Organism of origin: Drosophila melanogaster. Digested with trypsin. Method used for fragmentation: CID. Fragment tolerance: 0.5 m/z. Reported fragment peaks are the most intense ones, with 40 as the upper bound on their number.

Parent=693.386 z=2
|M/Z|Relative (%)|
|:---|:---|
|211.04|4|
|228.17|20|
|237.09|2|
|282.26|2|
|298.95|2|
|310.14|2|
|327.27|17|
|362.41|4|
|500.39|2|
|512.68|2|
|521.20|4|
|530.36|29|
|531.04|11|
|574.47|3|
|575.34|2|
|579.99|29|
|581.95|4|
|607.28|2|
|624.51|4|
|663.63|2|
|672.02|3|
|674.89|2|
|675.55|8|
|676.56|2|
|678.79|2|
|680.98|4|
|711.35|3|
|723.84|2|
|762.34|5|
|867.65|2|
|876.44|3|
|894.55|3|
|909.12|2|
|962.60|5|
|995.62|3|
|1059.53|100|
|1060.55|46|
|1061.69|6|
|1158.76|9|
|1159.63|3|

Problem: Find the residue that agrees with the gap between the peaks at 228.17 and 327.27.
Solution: They sit 99.10 apart, and that matches valine (V) (residue mass 99.07).

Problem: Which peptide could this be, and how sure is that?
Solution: LNVPEASTVLSAGK, 99%

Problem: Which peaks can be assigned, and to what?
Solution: 211.04: b(2)-NH3, 228.17: b(2), 327.27: b(3), 362.41: y(4), 530.36: y(11)++, 574.47: y(6), 579.99: y(12)++, 607.28: b(6)-NH3, 624.51: b(6), 675.55: y(7), 676.56: y(7) isotope, 711.35: b(7), 762.34: y(8), 894.55: b(9)-NH3, 962.60: y(10), 1059.53: y(11), 1060.55: y(11) isotope, 1158.76: y(12), 1159.63: y(12) isotope